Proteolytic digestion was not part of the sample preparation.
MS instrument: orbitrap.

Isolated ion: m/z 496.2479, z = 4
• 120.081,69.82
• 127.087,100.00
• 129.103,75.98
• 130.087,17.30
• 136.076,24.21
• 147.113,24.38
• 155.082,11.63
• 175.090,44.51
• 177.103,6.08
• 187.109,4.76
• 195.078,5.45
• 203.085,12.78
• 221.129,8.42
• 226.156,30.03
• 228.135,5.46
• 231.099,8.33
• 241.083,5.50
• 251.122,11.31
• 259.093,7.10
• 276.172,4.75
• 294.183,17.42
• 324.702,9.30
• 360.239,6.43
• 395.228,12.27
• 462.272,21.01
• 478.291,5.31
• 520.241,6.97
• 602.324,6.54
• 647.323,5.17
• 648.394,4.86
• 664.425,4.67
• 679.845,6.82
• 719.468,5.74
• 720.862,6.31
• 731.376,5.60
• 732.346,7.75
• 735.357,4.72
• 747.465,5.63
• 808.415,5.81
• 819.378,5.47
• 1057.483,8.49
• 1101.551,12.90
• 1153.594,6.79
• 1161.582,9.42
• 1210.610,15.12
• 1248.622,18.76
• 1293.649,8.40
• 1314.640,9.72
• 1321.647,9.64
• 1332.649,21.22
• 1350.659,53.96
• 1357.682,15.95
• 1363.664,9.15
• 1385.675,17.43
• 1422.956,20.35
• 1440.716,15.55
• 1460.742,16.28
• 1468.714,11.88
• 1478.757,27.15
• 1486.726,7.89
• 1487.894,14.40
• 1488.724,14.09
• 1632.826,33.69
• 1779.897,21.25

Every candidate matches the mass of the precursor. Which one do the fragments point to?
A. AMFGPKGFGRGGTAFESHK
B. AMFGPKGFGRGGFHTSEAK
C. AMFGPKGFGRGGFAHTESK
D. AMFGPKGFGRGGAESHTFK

D, sequence AMFGPKGFGRGGAESHTFK.

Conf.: confident, 99%
Ion assignments: 120.081 imm(F); 129.103 y1-H2O; 130.087 y1-NH3; 147.113 y1; 175.090 a2; 203.085 b2; 276.172 y2-H2O; 294.183 y2; 395.228 y3; 647.323 y12++; 1293.649 y12; 1332.649 y13-H2O; 1350.659 y13; 1363.664 b14; 1460.742 y14-H2O; 1478.757 y14; 1632.826 y16; 1779.897 y17